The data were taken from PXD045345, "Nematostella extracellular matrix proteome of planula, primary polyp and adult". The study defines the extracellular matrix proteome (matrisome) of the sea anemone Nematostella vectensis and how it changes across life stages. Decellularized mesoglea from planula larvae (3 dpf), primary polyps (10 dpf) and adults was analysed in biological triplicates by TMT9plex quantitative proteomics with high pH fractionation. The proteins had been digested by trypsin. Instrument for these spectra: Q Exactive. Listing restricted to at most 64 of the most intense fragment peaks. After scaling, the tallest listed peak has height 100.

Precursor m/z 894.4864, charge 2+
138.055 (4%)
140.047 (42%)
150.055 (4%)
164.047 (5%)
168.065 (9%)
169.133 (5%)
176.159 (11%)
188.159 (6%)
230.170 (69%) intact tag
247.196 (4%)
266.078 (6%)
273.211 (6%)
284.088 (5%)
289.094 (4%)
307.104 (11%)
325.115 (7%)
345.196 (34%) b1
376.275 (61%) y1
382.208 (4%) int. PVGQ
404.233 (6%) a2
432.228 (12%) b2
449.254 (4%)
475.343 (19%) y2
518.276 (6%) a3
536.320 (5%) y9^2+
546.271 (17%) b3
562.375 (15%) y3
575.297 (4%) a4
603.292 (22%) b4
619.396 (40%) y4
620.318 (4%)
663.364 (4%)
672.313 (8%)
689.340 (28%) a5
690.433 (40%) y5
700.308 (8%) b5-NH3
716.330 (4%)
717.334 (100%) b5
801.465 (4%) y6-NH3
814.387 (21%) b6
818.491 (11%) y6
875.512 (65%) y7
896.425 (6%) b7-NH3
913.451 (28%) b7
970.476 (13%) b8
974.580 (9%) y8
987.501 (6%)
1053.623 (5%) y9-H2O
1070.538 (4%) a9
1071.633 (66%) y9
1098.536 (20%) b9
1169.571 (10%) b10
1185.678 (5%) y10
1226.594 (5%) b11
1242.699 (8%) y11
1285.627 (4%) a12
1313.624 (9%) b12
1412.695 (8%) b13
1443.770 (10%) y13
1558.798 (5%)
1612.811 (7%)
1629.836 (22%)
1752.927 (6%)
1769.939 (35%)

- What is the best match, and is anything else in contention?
  [TMT6plex]-DSNGNPVGQAGSVK[TMT6plex]
Confidence: 0.99

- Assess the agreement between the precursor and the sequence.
  The theoretical value, m/z 894.4862, yields a relative error of +0.2 ppm.